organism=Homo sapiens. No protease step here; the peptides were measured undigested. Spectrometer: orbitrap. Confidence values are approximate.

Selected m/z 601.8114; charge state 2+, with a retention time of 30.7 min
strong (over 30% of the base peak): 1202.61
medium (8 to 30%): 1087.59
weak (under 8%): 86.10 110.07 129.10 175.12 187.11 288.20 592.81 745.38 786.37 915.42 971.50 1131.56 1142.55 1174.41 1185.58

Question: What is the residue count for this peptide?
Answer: Residue count: 10.

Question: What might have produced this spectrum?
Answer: DVSRAQEELR, probability 99%

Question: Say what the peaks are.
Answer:
175.12  y1
288.20  y2
745.38  y6
1087.59  y9
786.37  b7
915.42  b8
971.50  y8-NH3
187.11  a2
592.81  p-H2O(2+)
1202.61  p
86.10  imm. L/I

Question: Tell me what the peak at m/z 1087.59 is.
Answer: Ion: y9. m/z: 1087.59. Corresponds to the last 9 residues (VSRAQEELR), charge 1+.

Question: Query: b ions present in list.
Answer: b7 and b8.

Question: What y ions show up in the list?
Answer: y1, y2, y6 and y9.